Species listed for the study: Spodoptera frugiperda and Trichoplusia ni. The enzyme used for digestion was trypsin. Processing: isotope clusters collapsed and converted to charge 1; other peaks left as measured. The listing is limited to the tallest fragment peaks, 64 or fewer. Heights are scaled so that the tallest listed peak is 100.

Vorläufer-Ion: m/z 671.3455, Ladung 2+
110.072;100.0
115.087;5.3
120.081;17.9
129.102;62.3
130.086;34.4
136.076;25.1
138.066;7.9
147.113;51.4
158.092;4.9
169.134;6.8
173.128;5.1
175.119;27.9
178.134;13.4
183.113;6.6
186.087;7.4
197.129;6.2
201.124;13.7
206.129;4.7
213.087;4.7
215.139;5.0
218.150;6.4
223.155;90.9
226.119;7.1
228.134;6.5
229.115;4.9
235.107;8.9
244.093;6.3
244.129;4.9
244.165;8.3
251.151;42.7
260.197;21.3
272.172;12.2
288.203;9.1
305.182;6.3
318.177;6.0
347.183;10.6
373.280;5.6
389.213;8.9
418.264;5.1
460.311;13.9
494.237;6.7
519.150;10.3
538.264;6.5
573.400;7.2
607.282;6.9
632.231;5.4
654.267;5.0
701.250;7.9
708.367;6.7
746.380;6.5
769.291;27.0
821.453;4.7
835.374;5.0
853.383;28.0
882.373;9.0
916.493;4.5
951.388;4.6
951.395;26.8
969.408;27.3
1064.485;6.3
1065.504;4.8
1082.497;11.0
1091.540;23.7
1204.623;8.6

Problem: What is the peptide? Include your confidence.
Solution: HINEC[+57.0215]DISLIK [0.99]

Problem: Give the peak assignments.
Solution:
147.113 y1
260.197 y2
373.280 y3
460.311 y4
573.400 y5
1091.540 y9
1204.623 y10
251.151 b2
494.237 b4
654.267 b5
769.291 b6
882.373 b7
969.408 b8
1082.497 b9
129.102 y1-H2O
130.086 y1-NH3
347.183 b3-H2O
951.395 b8-H2O
1064.485 b9-H2O
223.155 a2
173.128 internal IS-CO
183.113 internal IS-H2O
201.124 internal IS
228.134 internal IN
244.093 internal NE
519.150 internal NEC[+57.0215]D
110.072 immonium H